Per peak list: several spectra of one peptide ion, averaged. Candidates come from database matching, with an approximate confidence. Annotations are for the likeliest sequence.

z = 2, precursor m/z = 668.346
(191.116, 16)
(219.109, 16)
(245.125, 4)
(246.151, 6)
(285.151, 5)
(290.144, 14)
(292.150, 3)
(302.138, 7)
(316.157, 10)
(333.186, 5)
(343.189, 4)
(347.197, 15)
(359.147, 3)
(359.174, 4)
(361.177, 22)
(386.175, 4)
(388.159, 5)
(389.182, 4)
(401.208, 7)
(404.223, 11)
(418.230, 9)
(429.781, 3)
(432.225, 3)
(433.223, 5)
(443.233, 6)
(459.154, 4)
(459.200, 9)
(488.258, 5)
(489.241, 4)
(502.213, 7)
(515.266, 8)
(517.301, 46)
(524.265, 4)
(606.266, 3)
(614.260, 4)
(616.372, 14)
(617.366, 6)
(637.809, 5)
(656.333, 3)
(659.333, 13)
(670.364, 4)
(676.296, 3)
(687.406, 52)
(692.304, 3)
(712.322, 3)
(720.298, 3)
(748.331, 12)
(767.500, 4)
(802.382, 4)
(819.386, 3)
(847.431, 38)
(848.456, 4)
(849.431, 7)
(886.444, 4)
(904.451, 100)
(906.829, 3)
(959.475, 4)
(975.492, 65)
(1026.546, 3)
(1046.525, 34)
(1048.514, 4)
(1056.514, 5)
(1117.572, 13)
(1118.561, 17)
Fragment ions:
246.151: y2
347.197: y3
418.230: y4
517.301: y5
616.372: y6
687.406: y7
847.431: y8
904.451: y9
975.492: y10
488.258: y10^2
1046.525: y11
1117.572: y12
219.109: b2
290.144: b3
361.177: b4
432.225: b5
489.241: b6
720.298: b8
819.386: b9
401.208: y4-17
670.364: y7-17
886.444: y9-18
515.266: y11-17^2
191.116: a2
333.186: a4
404.223: a5
692.304: a8
659.333: prec-18^2
343.189: int(VATA)
388.159: int(GC[Carbamidomethyl]AV)
617.366: y6 M+1
1118.561: y12 M+1
Suggested sequence: AFAAAGC[Carbamidomethyl]AVVATAR
Reliability: 99%
Calculated mass: 1334.6765 Da
Explained intensity: 78%
Bonds covered: 11 of 13
Stretches of unproven order: A1-F2, A13-R14

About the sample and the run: The biological material was derived from Zea mays. Fragmentation = CID.